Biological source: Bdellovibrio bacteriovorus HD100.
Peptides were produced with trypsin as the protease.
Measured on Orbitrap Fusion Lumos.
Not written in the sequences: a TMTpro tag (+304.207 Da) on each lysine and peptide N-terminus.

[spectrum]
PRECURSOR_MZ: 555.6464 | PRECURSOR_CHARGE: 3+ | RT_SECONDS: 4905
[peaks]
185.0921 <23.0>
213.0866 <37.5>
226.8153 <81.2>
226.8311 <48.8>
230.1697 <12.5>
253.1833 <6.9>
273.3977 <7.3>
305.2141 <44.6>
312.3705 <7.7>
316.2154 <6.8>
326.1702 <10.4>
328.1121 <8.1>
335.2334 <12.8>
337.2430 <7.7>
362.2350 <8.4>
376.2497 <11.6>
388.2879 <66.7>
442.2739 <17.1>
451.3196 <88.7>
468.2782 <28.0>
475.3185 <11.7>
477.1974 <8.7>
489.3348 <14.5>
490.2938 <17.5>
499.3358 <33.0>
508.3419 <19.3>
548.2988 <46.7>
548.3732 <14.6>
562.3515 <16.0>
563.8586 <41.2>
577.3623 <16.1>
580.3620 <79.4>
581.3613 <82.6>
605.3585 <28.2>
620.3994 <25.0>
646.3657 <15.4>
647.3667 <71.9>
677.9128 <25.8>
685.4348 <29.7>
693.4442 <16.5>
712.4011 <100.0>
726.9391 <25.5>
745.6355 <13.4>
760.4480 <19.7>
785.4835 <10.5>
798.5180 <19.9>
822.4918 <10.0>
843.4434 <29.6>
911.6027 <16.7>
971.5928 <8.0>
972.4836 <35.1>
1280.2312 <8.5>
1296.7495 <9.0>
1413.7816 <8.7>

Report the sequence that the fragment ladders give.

Precursor at m/z 555.6464 and 3+, hence neutral mass 1663.917 Da.

y series from the C-terminal end, starting value H2O + H+ (19.018):
y1 451.3196: +432.3018 = K(+304.21)
y2 580.3620: +129.0424 = E
y3 693.4442: +113.0822 = L/I
y4 822.4918: +129.0476 = E
From the final y ion to the whole peptide (MH+): 842.43 = a gap, not read here

b ladder as read from the N-terminus, with a proton (1.007) as the base:
b1 468.2782: +467.2709 = Y with the terminal +304.21
b2 581.3613: +113.0831 = L/I
b3 712.4011: +131.0398 = M
b4 843.4434: +131.0423 = M
b5 972.4836: +129.0402 = E
How far from the last b ion to MH+ minus water? 674.43 = a gap, not read here

The peptide YLMMEIEK is the match, with a theoretical mass of 1663.917 Da. The ladders do not distinguish L from I.

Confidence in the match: 0.99
Explained peaks: 305.2141 = intact tag | 451.3196 = y1 | 468.2782 = b1 | 562.3515 = y2-H2O | 580.3620 = y2 | 581.3613 = b2 | 693.4442 = y3 | 712.4011 = b3 | 822.4918 = y4 | 843.4434 = b4 | 972.4836 = b5